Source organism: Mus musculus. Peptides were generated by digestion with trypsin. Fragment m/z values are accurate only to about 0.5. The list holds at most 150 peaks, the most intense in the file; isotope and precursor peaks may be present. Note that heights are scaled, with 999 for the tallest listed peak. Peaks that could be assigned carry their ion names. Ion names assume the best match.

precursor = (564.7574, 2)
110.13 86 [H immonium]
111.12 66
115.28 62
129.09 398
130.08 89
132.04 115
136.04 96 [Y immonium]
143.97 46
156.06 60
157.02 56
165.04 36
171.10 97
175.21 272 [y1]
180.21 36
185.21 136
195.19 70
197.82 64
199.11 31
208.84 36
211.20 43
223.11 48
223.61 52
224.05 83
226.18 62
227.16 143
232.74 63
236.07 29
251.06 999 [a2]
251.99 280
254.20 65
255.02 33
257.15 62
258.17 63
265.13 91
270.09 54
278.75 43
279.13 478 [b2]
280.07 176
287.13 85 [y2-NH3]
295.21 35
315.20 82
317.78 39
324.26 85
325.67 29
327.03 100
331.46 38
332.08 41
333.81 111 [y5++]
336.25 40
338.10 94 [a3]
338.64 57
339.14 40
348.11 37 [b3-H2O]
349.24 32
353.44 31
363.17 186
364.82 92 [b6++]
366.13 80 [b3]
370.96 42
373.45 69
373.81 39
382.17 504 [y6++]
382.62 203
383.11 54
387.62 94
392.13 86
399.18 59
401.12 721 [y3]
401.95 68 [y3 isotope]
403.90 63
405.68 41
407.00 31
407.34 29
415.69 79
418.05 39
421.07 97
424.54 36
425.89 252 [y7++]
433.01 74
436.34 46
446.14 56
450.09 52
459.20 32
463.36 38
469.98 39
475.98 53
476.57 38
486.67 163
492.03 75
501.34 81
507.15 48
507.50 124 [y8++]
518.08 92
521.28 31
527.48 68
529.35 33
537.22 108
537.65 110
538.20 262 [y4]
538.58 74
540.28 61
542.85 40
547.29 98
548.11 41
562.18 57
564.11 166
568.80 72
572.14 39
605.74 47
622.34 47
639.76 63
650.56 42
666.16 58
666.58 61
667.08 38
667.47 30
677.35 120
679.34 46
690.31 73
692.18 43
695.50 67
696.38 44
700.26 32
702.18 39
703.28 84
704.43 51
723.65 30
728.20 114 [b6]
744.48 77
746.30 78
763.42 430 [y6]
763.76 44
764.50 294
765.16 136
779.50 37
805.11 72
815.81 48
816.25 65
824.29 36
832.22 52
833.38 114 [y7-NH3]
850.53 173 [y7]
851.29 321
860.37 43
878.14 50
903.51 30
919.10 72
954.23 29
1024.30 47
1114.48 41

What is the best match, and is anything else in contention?
  DYSPQHPER: 99%